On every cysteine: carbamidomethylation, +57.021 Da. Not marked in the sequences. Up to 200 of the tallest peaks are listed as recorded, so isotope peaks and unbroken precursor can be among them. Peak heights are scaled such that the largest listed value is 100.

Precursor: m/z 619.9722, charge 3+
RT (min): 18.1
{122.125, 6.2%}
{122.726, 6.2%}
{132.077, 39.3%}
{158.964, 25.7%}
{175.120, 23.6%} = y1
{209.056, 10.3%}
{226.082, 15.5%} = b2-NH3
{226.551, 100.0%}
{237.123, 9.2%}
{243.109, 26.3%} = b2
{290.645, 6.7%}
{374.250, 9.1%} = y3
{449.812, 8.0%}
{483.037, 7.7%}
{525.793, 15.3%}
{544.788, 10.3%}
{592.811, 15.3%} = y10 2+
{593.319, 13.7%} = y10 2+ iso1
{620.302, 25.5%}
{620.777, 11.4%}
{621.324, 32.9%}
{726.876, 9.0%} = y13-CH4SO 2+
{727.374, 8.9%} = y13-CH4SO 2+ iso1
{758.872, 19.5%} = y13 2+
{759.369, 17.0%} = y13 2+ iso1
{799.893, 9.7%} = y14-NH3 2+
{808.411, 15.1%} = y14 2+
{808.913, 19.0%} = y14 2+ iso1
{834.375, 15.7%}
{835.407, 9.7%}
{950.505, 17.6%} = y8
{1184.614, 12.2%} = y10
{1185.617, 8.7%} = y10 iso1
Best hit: NQVAM(+15.99)NPHNTVFDAKR - probable, 90%
Molecular formula: C78H124N26O25S | Monoisotopic mass: 1856.8952 Da | Mass error: -0.2 ppm | Share of listed intensity explained: 41% | Cleavages seen: 6 of 15 | Order not fixed by the main ion series: N1-Q2, A4-N6, P7-H8, N9-D13, A14-K15

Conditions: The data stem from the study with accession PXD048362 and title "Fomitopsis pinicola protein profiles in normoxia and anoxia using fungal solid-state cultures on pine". The sample was obtained from Fomitopsis pinicola. Protease: trypsin. MS used: Orbitrap Exploris 480.